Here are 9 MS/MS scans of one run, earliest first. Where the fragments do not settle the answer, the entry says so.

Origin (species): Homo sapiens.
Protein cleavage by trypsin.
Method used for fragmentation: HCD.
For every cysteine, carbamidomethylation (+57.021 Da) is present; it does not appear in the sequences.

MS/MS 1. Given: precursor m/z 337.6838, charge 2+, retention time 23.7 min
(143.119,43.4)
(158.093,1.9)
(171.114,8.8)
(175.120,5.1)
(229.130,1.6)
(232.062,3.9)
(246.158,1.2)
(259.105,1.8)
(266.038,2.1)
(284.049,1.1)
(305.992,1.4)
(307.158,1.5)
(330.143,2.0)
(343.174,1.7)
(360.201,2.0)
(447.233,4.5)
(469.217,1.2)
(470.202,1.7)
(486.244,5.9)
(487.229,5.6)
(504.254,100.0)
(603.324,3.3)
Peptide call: AVGSNAR [99%]
Elemental formula: C26H47N11O10
Peak labels:
175.120 y1
246.158 y2
360.201 y3
447.233 y4
504.254 y5
603.324 y6
171.114 b2
158.093 y1-NH3
229.130 y2-NH3
343.174 y3-NH3
486.244 y5-H2O
487.229 y5-NH3
143.119 a2
259.105 GSN internal
330.143 GSNA internal

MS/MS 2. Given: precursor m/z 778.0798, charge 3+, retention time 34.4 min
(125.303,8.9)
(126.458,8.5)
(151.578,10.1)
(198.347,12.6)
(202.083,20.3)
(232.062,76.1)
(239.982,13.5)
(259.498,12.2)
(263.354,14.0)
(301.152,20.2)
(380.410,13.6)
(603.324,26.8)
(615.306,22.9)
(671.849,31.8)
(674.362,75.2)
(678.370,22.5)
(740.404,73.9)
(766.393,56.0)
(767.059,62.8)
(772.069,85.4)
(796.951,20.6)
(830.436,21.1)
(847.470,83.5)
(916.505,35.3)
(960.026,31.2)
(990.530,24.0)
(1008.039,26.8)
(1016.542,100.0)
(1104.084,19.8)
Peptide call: NSVNSHTIGRYISTKAVGSNAR [90%]
Elemental formula: C97H162N34O33
Peak labels:
603.324 y6
674.362 y7
990.530 y10
740.404 y14^2
796.951 y15^2
847.470 y16^2
1016.542 y19^2
202.083 b2
301.152 b3
615.306 b11^2
671.849 b12^2
772.069 p-H2O^3

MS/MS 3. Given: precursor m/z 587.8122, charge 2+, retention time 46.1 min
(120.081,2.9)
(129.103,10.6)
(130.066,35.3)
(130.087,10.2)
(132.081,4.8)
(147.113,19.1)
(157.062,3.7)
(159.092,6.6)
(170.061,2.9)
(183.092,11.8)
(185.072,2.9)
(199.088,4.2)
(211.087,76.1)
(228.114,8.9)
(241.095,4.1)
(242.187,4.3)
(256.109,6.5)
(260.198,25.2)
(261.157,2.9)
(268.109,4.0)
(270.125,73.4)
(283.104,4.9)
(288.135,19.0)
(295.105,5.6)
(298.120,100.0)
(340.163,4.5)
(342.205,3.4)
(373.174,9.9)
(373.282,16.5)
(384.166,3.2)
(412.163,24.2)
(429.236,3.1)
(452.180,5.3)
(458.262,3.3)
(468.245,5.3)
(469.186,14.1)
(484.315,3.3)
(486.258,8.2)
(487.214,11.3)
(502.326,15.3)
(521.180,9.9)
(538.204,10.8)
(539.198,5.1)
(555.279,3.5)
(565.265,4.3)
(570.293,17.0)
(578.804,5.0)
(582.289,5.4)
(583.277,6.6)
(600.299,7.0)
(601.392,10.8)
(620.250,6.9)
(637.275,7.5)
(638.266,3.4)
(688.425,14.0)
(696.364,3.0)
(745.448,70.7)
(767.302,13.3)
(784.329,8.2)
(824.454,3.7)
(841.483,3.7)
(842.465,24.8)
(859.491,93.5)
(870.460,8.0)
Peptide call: (ac)-SWNGSVEILK [99%]
Elemental formula: C53H83N13O17
Peak labels:
147.113 y1
260.198 y2
373.282 y3
502.326 y4
601.392 y5
688.425 y6
745.448 y7
859.491 y8
129.103 y1-H2O
130.087 y1-NH3
242.187 y2-H2O
484.315 y4-H2O
841.483 y8-H2O
842.465 y8-NH3
298.120 b2-H2O
412.163 b3-H2O
469.186 b4-H2O
784.329 b7-H2O
288.135 a2
578.804 p-H2O^2
342.205 VEI internal
373.174 GSVE internal
429.236 SVEI internal
159.092 imm(W)

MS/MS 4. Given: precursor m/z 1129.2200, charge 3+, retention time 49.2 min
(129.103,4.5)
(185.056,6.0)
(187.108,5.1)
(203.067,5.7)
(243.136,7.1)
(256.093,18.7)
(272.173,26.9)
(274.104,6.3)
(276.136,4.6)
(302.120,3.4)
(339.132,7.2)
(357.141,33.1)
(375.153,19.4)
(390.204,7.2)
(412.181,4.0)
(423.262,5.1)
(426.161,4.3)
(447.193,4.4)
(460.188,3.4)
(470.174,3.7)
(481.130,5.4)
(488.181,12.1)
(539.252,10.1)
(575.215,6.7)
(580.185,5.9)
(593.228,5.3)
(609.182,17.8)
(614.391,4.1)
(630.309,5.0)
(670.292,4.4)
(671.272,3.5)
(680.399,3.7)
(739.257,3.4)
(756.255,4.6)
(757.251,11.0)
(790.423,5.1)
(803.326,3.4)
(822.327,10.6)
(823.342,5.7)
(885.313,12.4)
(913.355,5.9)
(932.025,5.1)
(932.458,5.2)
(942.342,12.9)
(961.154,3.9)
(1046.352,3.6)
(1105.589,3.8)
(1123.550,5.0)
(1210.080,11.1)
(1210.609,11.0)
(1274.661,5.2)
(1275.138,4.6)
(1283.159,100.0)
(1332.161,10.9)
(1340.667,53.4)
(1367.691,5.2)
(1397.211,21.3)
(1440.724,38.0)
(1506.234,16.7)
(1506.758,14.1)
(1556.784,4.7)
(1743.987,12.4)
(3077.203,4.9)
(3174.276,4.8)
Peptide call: DSATMSLDPEEEAEHPIKISYAQYEKYLK [90%]
Elemental formula: C150H229N35O52S
Peak labels:
423.262 y3
680.399 y5
1743.987 y14
1105.589 y18^2
1283.159 y21^2
1340.667 y22^2
1397.211 y23^2
1440.724 y24^2
1506.234 y25^2
1556.784 y26^2
203.067 b2
274.104 b3
375.153 b4
593.228 b6
129.103 y1-H2O
1274.661 y10-H2O
932.025 y15-H2O^2
1332.161 y22-NH3^2
185.056 b2-H2O
256.093 b3-H2O
357.141 b4-H2O
488.181 b5-H2O
575.215 b6-H2O
803.326 b8-H2O
1123.550 p-NH3^3
447.193 MSLD internal

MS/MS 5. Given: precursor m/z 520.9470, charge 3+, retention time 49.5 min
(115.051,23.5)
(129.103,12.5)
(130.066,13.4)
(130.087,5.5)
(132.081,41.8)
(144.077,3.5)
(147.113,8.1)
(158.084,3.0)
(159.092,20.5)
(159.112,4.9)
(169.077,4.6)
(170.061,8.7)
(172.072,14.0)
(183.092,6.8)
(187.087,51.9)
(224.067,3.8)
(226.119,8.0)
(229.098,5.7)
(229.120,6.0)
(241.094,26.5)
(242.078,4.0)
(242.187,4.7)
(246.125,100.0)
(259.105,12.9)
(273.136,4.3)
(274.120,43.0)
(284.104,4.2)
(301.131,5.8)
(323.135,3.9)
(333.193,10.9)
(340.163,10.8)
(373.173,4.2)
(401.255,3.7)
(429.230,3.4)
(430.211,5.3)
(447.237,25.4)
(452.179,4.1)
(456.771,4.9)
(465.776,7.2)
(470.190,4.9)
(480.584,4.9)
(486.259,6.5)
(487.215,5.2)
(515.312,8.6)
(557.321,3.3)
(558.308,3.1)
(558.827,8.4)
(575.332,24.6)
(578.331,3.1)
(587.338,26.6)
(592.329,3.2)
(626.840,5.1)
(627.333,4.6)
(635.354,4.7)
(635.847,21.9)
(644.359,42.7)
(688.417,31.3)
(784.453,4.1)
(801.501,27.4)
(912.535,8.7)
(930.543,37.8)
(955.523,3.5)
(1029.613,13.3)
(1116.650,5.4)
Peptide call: SWNGSVEILKNWK [99%]
Elemental formula: C72H109N19O20
Peak labels:
147.113 y1
333.193 y2
447.237 y3
575.332 y4
688.417 y5
801.501 y6
401.255 y6^2
930.543 y7
465.776 y7^2
1029.613 y8
515.312 y8^2
1116.650 y9
558.827 y9^2
587.338 y10^2
644.359 y11^2
274.120 b2
129.103 y1-H2O
130.087 y1-NH3
429.230 y3-H2O
430.211 y3-NH3
557.321 y4-H2O
558.308 y4-NH3
912.535 y7-H2O
456.771 y7-H2O^2
578.331 y10-H2O^2
635.354 y11-H2O^2
635.847 y11-NH3^2
246.125 a2
144.077 NG-CO internal
172.072 NG internal
229.120 VE internal
241.094 NGS-H2O internal
242.187 LK internal
259.105 NGS internal
273.136 WN-CO internal
301.131 WN internal
373.173 GSVE internal
159.092 imm(W)

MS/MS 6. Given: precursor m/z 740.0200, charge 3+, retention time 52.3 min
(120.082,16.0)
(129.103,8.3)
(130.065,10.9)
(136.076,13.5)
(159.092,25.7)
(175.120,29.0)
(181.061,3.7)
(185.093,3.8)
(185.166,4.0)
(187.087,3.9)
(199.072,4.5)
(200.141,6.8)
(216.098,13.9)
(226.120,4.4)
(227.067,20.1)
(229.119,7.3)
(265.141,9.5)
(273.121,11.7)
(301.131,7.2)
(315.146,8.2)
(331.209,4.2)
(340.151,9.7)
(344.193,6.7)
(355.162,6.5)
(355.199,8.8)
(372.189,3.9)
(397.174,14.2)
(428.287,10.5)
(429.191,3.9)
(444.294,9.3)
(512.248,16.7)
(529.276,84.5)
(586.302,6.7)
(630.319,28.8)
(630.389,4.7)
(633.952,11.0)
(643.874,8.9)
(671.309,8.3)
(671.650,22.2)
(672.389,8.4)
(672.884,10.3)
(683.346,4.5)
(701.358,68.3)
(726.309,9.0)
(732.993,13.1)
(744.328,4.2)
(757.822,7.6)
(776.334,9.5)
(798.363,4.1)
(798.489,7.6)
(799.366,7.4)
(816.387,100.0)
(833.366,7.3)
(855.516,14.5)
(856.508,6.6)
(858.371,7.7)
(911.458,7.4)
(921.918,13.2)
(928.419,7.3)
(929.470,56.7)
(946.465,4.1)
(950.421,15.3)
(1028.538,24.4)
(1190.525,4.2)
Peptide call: (ac)-SDLGPSYGGWQVLDATPQER [90%]
Elemental formula: C97H144N26O34
Peak labels:
175.120 y1
529.276 y4
265.141 y4^2
630.319 y5
701.358 y6
816.387 y7
929.470 y8
1028.538 y9
1190.525 b11
512.248 y4-NH3
683.346 y6-H2O
799.366 y7-NH3
911.458 y8-H2O
227.067 b2-H2O
340.151 b3-H2O
397.174 b4-H2O
744.328 b7-H2O
858.371 b9-H2O
185.093 PS internal
226.120 PQ internal
229.119 DL internal
301.131 GGW internal
315.146 WQ internal
355.162 PQE internal
355.199 LGPS internal
429.191 GGWQ internal
136.076 imm(Y)
159.092 imm(W)

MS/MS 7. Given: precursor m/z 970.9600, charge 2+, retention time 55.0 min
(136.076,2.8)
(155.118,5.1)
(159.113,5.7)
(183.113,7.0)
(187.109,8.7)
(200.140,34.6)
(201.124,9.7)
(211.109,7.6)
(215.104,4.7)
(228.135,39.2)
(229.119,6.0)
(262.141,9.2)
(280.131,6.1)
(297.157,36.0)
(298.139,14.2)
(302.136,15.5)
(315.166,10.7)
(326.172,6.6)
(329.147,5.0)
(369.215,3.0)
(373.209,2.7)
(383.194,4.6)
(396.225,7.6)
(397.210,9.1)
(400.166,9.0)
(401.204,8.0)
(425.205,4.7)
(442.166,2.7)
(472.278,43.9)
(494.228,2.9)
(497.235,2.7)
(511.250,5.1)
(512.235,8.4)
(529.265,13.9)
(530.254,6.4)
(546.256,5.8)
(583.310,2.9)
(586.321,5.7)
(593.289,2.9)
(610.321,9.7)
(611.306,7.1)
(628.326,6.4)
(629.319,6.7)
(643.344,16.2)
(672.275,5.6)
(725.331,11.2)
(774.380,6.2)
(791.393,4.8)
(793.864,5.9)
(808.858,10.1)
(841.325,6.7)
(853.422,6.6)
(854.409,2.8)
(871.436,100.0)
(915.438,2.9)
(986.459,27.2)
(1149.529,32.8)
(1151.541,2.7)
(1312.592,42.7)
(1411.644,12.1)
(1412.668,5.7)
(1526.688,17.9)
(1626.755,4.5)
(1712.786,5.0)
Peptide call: NLSVDVYYDPMGNPLDK with an M+1 precursor [90%]
Elemental formula: C86H130N20O29S
Peak labels:
262.141 y2
472.278 y4
586.321 y5
643.344 y6
774.380 y7
871.436 y8
986.459 y9
1149.529 y10
1312.592 y11
1411.644 y12
1526.688 y13
1712.786 y15
228.135 b2
315.166 b3
529.265 b5
628.326 b6
791.393 b7
853.422 y8-H2O
854.409 y8-NH3
211.109 b2-NH3
297.157 b3-H2O
298.139 b3-NH3
396.225 b4-H2O
397.210 b4-NH3
511.250 b5-H2O
512.235 b5-NH3
610.321 b6-H2O
611.306 b6-NH3
200.140 a2
159.113 SV-CO internal
183.113 LS-H2O internal
187.109 SV internal
201.124 LS internal
215.104 VD internal
229.119 LD internal
302.136 SVD internal
326.172 PLD internal
400.166 PMGN internal
401.204 SVDV internal
136.076 imm(Y)

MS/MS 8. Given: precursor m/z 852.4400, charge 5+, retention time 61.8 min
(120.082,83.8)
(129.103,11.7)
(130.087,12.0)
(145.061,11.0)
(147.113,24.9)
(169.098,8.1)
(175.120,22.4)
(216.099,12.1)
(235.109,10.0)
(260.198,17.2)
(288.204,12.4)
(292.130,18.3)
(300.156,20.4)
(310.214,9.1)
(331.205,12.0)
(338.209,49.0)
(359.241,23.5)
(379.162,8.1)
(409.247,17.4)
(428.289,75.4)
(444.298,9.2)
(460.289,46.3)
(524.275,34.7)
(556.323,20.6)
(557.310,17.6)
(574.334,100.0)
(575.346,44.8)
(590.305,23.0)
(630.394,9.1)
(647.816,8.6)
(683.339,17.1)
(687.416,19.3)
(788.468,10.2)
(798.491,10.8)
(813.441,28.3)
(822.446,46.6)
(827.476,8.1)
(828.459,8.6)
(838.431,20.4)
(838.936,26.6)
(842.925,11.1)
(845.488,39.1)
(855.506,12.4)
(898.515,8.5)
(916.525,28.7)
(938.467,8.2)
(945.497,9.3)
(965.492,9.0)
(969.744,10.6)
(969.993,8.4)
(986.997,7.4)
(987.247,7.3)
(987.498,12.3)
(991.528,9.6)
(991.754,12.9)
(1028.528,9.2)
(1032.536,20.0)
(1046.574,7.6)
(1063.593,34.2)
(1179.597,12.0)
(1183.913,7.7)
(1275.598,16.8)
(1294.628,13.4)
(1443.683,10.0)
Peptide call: SWN(deam)GSVEILKNWKKSGFSPVRYGQCWVFAGTLNTALR [50%] or SWNGSVEILKNWKKSGFSPVRYGQ(deam)CWVFAGTLNTALR [30%] or SWNGSVEILKN(deam)WKKSGFSPVRYGQCWVFAGTLNTALR [5%]
These differ only in where the modification sits.
Peak labels for the first candidate:
175.120 y1
288.204 y2
359.241 y3
460.289 y4
574.334 y5
687.416 y6
788.468 y7
845.488 y8
916.525 y9
1063.593 y10
556.323 y5-H2O
557.310 y5-NH3
827.476 y8-H2O
828.459 y8-NH3
898.515 y9-H2O
1046.574 y10-NH3
838.431 y15-H2O^2
292.130 SGF internal
379.162 SGFS internal
120.082 imm(F)
838.936 y15-H2O^2 iso1

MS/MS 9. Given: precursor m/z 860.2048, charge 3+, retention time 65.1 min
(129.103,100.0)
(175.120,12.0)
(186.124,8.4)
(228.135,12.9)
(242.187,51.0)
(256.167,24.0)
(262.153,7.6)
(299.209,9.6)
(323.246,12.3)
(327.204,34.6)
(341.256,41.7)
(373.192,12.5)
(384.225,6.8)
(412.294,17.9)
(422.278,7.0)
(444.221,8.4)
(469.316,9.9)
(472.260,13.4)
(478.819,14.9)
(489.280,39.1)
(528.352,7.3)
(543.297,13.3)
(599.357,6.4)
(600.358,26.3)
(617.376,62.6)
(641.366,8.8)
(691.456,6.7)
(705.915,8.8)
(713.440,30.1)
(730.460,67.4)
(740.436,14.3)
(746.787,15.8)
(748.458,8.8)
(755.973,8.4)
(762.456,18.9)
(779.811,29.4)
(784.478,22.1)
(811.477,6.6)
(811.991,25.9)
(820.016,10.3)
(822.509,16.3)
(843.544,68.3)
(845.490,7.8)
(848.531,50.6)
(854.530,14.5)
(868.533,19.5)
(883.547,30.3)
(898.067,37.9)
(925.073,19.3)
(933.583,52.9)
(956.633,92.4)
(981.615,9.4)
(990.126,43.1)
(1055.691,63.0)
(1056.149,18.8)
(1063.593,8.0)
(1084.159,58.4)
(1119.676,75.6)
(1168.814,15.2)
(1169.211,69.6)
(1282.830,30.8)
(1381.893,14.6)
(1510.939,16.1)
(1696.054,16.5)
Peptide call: LKVAGMLAVGKEVNLVLLLKNLSR [99%]
Elemental formula: C117H212N32O30S
Peak labels:
175.120 y1
262.153 y2
489.280 y4
617.376 y5
730.460 y6
843.544 y7
422.278 y7^2
956.633 y8
478.819 y8^2
1055.691 y9
528.352 y9^2
1282.830 y11
1381.893 y12
691.456 y12^2
1510.939 y13
755.973 y13^2
820.016 y14^2
1696.054 y15
848.531 y15^2
898.067 y16^2
933.583 y17^2
990.126 y18^2
1084.159 y20^2
1119.676 y21^2
746.787 y21^3
1169.211 y22^2
779.811 y22^3
822.509 y23^3
242.187 b2
341.256 b3
412.294 b4
469.316 b5
600.358 b6
713.440 b7
784.478 b8
883.547 b9
599.357 b12^2
705.915 b14^2
762.456 b15^2
811.991 b16^2
868.533 b17^2
925.073 b18^2
981.615 b19^2
323.246 b3-H2O
384.225 b8-NH3^2
854.530 p-NH3^3
186.124 GK internal
228.135 NL internal
299.209 KVA internal
327.204 VNL internal
373.192 AGML internal